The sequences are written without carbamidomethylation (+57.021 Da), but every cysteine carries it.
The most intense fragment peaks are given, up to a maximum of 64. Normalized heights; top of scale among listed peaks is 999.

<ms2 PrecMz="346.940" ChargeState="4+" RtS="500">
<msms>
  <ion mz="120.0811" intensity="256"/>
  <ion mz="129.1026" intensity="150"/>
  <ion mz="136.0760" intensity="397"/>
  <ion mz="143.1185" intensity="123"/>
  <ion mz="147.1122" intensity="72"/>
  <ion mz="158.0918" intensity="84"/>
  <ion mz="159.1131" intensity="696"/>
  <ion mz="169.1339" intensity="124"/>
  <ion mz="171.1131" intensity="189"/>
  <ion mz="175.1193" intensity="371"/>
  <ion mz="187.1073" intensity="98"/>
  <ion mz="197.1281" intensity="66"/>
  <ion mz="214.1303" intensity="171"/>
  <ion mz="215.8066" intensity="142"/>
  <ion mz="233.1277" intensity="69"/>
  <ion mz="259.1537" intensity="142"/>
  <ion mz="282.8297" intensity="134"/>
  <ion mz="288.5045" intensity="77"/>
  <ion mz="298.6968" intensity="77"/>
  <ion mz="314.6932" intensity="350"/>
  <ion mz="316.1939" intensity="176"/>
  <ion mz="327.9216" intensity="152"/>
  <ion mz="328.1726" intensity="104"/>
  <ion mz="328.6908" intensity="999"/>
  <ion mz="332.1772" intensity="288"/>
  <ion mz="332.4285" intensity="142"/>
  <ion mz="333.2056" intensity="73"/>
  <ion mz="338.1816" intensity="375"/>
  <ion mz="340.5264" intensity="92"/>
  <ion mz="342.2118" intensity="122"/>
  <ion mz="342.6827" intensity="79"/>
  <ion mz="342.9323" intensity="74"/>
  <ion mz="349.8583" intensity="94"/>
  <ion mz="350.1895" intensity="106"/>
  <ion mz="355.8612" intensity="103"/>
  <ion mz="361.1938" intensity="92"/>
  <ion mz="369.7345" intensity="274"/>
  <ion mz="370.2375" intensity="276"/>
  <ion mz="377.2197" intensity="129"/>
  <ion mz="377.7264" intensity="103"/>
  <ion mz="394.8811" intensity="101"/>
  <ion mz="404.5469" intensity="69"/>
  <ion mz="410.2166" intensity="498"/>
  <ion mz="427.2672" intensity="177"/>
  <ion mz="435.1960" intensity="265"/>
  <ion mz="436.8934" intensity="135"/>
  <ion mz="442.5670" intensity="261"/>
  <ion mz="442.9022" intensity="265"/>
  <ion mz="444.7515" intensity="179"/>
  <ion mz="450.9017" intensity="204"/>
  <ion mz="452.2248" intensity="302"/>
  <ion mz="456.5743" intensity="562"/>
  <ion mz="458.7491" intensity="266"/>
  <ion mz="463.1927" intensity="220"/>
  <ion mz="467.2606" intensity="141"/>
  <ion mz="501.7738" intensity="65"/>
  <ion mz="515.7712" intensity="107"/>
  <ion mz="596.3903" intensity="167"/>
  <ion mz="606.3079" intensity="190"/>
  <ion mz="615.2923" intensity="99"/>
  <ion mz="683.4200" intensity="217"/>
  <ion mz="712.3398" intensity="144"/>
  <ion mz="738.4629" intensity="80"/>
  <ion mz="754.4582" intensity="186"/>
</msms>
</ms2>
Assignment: RGFRRPYNYR - high, 99%
PTMs: none | Elemental formula: C62H93N23O14 | Calculated mass: 1383.7272 Da | Share of listed intensity explained: 43% | Cleavages seen: 9 of 9 | Measured neutral mass: 1383.731 Da
Labelled peaks:
b(5)-NH3++	328.6908
y(9)+++	410.2166
imm Y	136.0760
y(2)	338.1816
y(1)	175.1193
y(3)	452.2248
b(7)-NH3++	458.7491
y(3)-NH3	435.1960
imm F	120.0811
y(9)-NH3++	606.3079
b(2)	214.1303
y(5)	712.3398
b(4)++	259.1537
b(7)++	467.2606
b(6)-NH3++	377.2197
b(8)-NH3++	515.7712
b(8)+++ 13C	350.1895
y(4)	615.2923
b(8)+++	349.8583
b(3)	361.1938
y(1)-NH3	158.0918
parent-NH3++++	342.6827
parent-NH3++++ 13C	342.9323
a(3)	333.2056

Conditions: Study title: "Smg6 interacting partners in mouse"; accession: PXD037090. Biological source: Mus musculus. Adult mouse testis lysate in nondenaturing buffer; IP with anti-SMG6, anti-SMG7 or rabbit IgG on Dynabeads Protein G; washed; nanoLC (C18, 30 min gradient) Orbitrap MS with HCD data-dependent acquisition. Recorded for this sample: material: testis lysate; treatment: immunoprecipitation with anti-SMG6. Digestion protease: trypsin. MS2 spectra: HCD, acquired on LTQ Orbitrap Elite.